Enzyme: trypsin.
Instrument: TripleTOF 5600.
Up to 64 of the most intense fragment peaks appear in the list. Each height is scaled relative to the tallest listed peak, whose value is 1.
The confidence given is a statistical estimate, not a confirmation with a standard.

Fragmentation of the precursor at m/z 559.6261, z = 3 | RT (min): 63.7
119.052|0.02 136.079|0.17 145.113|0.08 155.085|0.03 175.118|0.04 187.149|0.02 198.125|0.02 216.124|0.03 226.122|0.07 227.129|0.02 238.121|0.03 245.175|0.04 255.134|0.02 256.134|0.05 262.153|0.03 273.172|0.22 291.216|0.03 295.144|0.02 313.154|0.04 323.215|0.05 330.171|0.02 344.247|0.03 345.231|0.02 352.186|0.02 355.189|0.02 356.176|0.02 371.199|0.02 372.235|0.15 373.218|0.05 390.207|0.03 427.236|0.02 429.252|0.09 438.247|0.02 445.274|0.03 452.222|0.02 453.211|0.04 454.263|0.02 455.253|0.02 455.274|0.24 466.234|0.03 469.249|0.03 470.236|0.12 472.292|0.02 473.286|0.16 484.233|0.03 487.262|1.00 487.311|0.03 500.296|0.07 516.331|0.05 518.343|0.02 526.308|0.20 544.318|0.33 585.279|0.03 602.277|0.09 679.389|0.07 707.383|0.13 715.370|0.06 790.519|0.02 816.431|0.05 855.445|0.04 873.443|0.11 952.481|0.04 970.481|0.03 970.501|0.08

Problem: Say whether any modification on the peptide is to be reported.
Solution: Reportable modification: yes; an iTRAQ 4-plex tag on the N-terminus.

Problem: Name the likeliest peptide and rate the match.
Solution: [iTRAQ4plex]-QVTAYPGTLDPQSR
Reliability: 0.99

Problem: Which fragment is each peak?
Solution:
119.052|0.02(?) 136.079|0.17(?) 145.113|0.08(?) 155.085|0.03(?) 175.118|0.04(y1) 187.149|0.02(?) 198.125|0.02(?) 216.124|0.03(?) 226.122|0.07(?) 227.129|0.02(?) 238.121|0.03(?) 245.175|0.04(a1) 255.134|0.02(?) 256.134|0.05(?) 262.153|0.03(y2) 273.172|0.22(b1) 291.216|0.03(?) 295.144|0.02(?) 313.154|0.04(?) 323.215|0.05(?) 330.171|0.02(?) 344.247|0.03(a2) 345.231|0.02(?) 352.186|0.02(?) 355.189|0.02(?) 356.176|0.02(?) 371.199|0.02(?) 372.235|0.15(b2) 373.218|0.05(?) 390.207|0.03(y3) 427.236|0.02(?) 429.252|0.09(?) 438.247|0.02(?) 445.274|0.03(?) 452.222|0.02(?) 453.211|0.04(?) 454.263|0.02(?) 455.253|0.02(?) 455.274|0.24(b3-H2O) 466.234|0.03(?) 469.249|0.03(y4-H2O) 470.236|0.12(y4-NH3) 472.292|0.02(?) 473.286|0.16(b3) 484.233|0.03(?) 487.262|1.00(y4) 487.311|0.03(?) 500.296|0.07(?) 516.331|0.05(?) 518.343|0.02(?) 526.308|0.20(b4-H2O) 544.318|0.33(b4) 585.279|0.03(?) 602.277|0.09(?) 679.389|0.07(a5) 707.383|0.13(b5) 715.370|0.06(y6) 790.519|0.02(?) 816.431|0.05(y7) 855.445|0.04(y8-H2O) 873.443|0.11(y8) 952.481|0.04(y9-H2O) 970.481|0.03(?) 970.501|0.08(y9)